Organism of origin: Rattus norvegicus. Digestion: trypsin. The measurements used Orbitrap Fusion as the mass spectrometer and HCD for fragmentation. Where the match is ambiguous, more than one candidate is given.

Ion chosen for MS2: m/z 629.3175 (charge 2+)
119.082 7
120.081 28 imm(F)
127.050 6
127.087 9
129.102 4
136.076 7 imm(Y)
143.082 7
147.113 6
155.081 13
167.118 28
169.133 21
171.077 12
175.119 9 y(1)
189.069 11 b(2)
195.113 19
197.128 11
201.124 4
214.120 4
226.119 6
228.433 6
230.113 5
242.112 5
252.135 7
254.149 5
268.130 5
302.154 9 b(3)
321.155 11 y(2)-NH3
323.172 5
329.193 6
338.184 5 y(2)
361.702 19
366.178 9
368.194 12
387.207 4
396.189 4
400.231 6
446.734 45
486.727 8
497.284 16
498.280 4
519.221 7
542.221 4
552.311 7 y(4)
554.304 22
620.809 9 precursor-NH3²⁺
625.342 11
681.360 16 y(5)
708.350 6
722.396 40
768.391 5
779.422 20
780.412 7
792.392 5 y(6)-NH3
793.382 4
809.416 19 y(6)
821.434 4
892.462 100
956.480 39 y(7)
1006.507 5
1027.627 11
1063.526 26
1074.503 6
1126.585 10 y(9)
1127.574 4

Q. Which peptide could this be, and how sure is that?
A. MGIFQETLYR
Est. probability: 0.99
Other contenders: none

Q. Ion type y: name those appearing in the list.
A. y1, y2, y4, y5, y6, y7 and y9.

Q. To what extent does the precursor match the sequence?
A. Calc. m/z 629.3184, error -1.5 ppm.

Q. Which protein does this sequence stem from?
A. Solute carrier family 35 member B4 (Slc35b4, A6IEL0), residues 177 to 186.